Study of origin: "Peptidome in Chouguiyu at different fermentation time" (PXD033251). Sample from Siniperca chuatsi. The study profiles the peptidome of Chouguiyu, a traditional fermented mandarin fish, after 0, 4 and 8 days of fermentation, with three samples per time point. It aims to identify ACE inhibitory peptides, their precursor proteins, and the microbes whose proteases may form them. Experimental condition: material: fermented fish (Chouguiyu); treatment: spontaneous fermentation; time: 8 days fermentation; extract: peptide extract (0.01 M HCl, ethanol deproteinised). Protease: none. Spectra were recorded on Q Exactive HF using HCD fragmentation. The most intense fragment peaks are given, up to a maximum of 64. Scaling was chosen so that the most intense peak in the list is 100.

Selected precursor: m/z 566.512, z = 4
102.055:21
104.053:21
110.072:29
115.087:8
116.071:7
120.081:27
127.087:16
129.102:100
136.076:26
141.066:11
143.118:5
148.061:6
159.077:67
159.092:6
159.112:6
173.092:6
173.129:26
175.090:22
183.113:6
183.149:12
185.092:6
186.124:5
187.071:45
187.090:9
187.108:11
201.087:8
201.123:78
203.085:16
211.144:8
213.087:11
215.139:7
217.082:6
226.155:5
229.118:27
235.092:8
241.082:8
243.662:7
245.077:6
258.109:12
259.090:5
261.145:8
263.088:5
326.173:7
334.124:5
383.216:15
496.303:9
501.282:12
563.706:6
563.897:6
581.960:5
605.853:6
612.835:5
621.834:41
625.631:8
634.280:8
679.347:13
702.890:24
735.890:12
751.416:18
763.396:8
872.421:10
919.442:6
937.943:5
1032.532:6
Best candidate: DAAMMAEELKKEQDTSSHLE (highly likely, 90%)
Modifications: none
Formula: C92H151N25O37S2
Calculated monoisotopic mass: 2262.0144 Da
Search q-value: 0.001
Assignments: 102.06 Imm-E; 104.05 Imm-M; 110.07 Imm-H; 148.06 y1; 159.08 a2; 187.07 b2; 258.11 b3; 261.15 y2; 334.12 internal AMM; 625.63 y16^3+; 872.42 y15^2+; 937.94 y16^2+